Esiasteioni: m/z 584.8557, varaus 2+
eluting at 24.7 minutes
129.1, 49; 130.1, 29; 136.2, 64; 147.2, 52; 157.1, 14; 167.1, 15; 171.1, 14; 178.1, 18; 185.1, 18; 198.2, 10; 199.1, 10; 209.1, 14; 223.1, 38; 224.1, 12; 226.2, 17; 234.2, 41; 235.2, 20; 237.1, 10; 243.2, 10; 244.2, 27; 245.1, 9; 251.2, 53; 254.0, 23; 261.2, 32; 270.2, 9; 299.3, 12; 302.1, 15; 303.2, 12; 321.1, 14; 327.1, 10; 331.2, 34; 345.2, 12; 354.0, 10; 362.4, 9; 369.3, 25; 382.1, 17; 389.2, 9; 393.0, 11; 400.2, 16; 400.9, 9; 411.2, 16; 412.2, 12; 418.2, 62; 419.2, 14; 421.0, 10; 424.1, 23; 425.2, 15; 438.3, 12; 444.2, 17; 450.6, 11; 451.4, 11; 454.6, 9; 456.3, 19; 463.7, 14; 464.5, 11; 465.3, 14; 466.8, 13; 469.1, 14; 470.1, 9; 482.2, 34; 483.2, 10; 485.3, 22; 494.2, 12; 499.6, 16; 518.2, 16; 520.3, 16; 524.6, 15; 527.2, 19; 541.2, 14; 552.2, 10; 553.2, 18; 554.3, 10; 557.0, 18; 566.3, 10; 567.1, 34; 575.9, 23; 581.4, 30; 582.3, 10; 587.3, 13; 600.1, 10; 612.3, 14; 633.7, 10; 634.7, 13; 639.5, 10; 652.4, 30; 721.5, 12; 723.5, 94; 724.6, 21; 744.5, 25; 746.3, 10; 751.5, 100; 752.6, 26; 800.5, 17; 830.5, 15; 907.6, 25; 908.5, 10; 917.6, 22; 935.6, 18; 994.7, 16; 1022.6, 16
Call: LVRPVSVPSSK
Posterior probability: 0.99
Chemical formula: C52H93N15O15; Error: -0.6 ppm; Matched intensity: 28%; Cleavages seen: 6 of 10; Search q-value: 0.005; Taxon: Homo sapiens; Measured neutral mass: 1167.697 Da; Residues whose order the peaks leave open: L1-R3, P4-S6
Peak identities: 129.1 y1-H2O+ | 147.2 y1+ | 185.1 a2+ | 234.2 y2+ | 321.1 y3+ | 369.3 b3+ | 400.9 y8++ | 418.2 y4+ | 419.2 y4+ iso1 | 438.3 a4+ | 575.9 precursor-H2O++ | 652.4 b6+ | 751.5 b7+ | 752.6 b7+ iso1 | 800.5 y8+ | 917.6 b9-H2O+ | 935.6 b9+ | 1022.6 b10+

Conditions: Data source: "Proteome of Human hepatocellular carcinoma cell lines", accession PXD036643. Origin (species): Homo sapiens. The sample: run type: fraction series; strain: HCCLM3; material: cultured cells; health: hepatocellular carcinoma; medium: DMEM with 10% fetal bovine serum; extract: whole-cell lysate tryptic peptides, high-pH reversed-phase fractionated; fraction: 6. Cleaved with trypsin. Mass spectrometer: Q Exactive HF. Fragmentation method: HCD. MS2 resolution: low (0.5 m/z tolerance).